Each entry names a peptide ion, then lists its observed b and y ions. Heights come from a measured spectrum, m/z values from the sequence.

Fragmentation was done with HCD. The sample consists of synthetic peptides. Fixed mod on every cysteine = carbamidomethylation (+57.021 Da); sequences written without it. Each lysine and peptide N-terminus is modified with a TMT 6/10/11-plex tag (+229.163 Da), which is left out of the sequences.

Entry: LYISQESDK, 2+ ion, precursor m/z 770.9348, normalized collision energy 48
343.254 [100] <b1>,
376.276 [32] <y1>,
491.303 [3] <y2>,
506.318 [34] <b2>,
578.335 [4] <y3>,
619.402 [6] <b3>,
706.434 [3] <b4>,
707.377 [2] <y4>,
922.468 [2] <y6>

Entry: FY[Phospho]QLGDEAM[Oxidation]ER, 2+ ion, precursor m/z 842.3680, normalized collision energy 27
175.119 [46] <y1>,
304.162 [13] <y2>,
377.239 [20] <b1>,
451.197 [8] <y3>,
522.234 [26] <y4>,
620.268 [14] <b2>,
651.277 [94] <y5>,
748.327 [20] <b3>,
823.325 [22] <y7>,
861.411 [32] <b4>,
936.409 [12] <y8>,
1033.459 [100] <b6>,
1162.502 [19] <b7>,
1233.539 [16] <b8>,
1380.574 [8] <b9>

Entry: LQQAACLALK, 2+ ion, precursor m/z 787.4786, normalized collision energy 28
343.254 [83] <b1>,
376.276 [100] <y1>,
471.313 [54] <b2>,
489.360 [47] <y2>,
560.397 [39] <y3>,
599.371 [43] <b3>,
616.355 [4] <y9^2+>,
670.409 [41] <b4>,
673.481 [20] <y4>,
741.446 [33] <b5>,
833.512 [31] <y5>,
901.476 [18] <b6>,
904.549 [32] <y6>,
975.586 [25] <y7>,
1014.560 [16] <b7>,
1085.598 [22] <b8>,
1103.644 [16] <y8>,
1198.682 [17] <b9>,
1231.703 [21] <y9>

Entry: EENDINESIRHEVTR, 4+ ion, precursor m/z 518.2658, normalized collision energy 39
175.119 [20] <y1>,
276.167 [3] <y2>,
321.172 [2] <y5^2+>,
359.213 [13] <b1>,
375.235 [9] <y3>,
399.222 [2] <y6^2+>,
455.764 [6] <y7^2+>,
488.255 [20] <b2>,
499.281 [30] <y8^2+>,
504.278 [7] <y4>,
563.802 [25] <y9^2+>,
602.298 [23] <b3>,
620.823 [100] <y10^2+>,
641.337 [9] <y5>,
677.365 [8] <y11^2+>,
717.325 [87] <b4>,
734.879 [3] <y12^2+>,
830.409 [4] <b5>

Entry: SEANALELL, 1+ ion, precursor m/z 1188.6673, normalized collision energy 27
317.202 [5] <b1>,
446.245 [14] <b2>,
517.282 [16] <b3>,
631.325 [23] <b4>,
702.362 [48] <b5>,
815.446 [62] <b6>,
944.489 [100] <b7>,
1057.573 [82] <b8>

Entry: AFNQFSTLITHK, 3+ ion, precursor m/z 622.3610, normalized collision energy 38
257.171 [49] <y2^2+>,
301.207 [12] <b1>,
307.695 [35] <y3^2+>,
364.237 [11] <y4^2+>,
376.276 [85] <y1>,
420.779 [4] <y5^2+>,
448.276 [20] <b2>,
471.303 [4] <y6^2+>,
513.335 [77] <y2>,
514.819 [2] <y7^2+>,
562.319 [26] <b3>,
614.382 [100] <y3>,
690.377 [82] <b4>,
727.466 [40] <y4>,
837.446 [20] <b5>,
840.550 [9] <y5>,
924.478 [13] <b6>,
941.598 [7] <y6>,
1025.525 [22] <b7>,
1028.630 [5] <y7>,
1138.609 [11] <b8>,
1175.699 [1] <y8>,
1251.693 [3] <b9>,
1352.741 [2] <b10>

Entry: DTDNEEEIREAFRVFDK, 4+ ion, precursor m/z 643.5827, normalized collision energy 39
319.689 [4] <y3^2+>,
345.197 [44] <b1>,
376.276 [100] <y1>,
446.245 [12] <b2>,
491.303 [40] <y2>,
503.963 [42] <y10^3+>,
520.808 [7] <y6^2+>,
546.977 [10] <y11^3+>,
556.327 [23] <y7^2+>,
561.272 [56] <b3>,
589.991 [17] <y12^3+>,
612.297 [9] <b13^3+>,
620.848 [24] <y8^2+>,
638.371 [43] <y3>,
666.317 [8] <b9^2+>,
671.020 [26] <y14^3+>,
675.315 [29] <b4>,
709.362 [4] <y15^3+>,
730.839 [6] <b10^2+>,
732.685 [19] <b16^3+>,
737.440 [18] <y4>,
743.045 [15] <y16^3+>,
766.357 [6] <b11^2+>,
804.357 [25] <b5>,
839.892 [10] <b12^2+>,
933.400 [15] <b6>,
1062.443 [15] <b7>

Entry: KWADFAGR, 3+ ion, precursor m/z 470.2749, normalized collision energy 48
175.119 [95] <y1>,
232.140 [20] <y2>,
294.218 [17] <b1^2+>,
303.178 [18] <y3>,
387.257 [12] <b2^2+>,
422.776 [12] <b3^2+>,
450.246 [100] <y4>,
480.289 [55] <b4^2+>,
565.273 [9] <y5>,
636.310 [11] <y6>,
822.389 [10] <y7>

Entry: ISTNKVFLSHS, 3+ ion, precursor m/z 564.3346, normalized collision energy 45
243.109 [28] <y2>,
330.141 [7] <y3>,
343.254 [20] <b1>,
430.286 [12] <b2>,
501.821 [100] <b5^2+>,
531.334 [10] <b3>,
551.355 [67] <b6^2+>,
624.889 [43] <b7^2+>,
645.377 [11] <b4>,
681.431 [8] <b8^2+>,
724.948 [2] <b9^2+>,
1002.635 [1] <b5>,
1046.620 [1] <y7>,
1248.772 [1] <b7>

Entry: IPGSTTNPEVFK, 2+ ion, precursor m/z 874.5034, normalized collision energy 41
343.254 [100] <b1>,
376.276 [51] <y1>,
440.307 [2] <b2>,
497.328 [4] <b3>,
523.344 [41] <y2>,
584.361 [4] <b4>,
622.413 [21] <y3>,
685.408 [3] <b5>,
751.455 [4] <y4>,
786.456 [3] <b6>,
848.508 [41] <y5>,
900.499 [7] <b7>,
962.551 [5] <y6>,
1063.599 [3] <y7>,
1126.594 [2] <b9>,
1164.646 [1] <y8>,
1405.752 [3] <y11>

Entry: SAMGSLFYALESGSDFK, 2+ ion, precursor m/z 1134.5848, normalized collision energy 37
317.202 [30] <b1>,
376.276 [38] <y1>,
388.239 [44] <b2>,
519.280 [34] <b3>,
523.344 [100] <y2>,
576.301 [23] <b4>,
638.371 [10] <y3>,
663.333 [66] <b5>,
725.403 [10] <y4>,
776.417 [55] <b6>,
782.425 [20] <y5>,
869.457 [38] <y6>,
923.486 [56] <b7>,
998.499 [17] <y7>,
1086.549 [27] <b8>,
1111.583 [18] <y8>,
1157.586 [25] <b9>,
1182.620 [21] <y9>,
1270.670 [9] <b10>,
1345.684 [8] <y10>,
1399.713 [8] <b11>,
1492.752 [5] <y11>,
1745.825 [4] <b15>

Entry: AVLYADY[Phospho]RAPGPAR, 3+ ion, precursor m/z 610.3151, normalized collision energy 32
175.119 [11] <y1>,
249.145 [2] <y5^2+>,
301.207 [4] <b1>,
343.209 [3] <y3>,
362.714 [1] <y7^2+>,
400.230 [1] <y4>,
400.276 [5] <b2>,
484.229 [100] <y8^2+>,
497.283 [13] <y5>,
513.360 [8] <b3>,
541.743 [1] <y9^2+>,
568.320 [6] <y6>,
577.261 [2] <y10^2+>,
631.313 [7] <b8^2+>,
658.793 [2] <y11^2+>,
666.831 [7] <b9^2+>,
676.423 [6] <b4>,
715.335 [3] <y12^2+>,
743.868 [8] <b11^2+>,
747.460 [3] <b5>,
764.869 [2] <y13^2+>,
827.913 [6] <b13^2+>,
862.487 [32] <b6>

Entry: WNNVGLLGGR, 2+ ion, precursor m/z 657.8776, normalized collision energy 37
175.119 [53] <y1>,
232.140 [8] <y2>,
289.162 [20] <y3>,
402.246 [18] <y4>,
416.250 [41] <b1>,
515.330 [8] <y5>,
530.292 [29] <b2>,
572.352 [42] <y6>,
644.335 [73] <b3>,
671.420 [26] <y7>,
743.404 [36] <b4>,
785.463 [29] <y8>,
800.425 [100] <b5>,
899.506 [78] <y9>,
913.509 [78] <b6>,
1026.593 [22] <b7>,
1083.615 [11] <b8>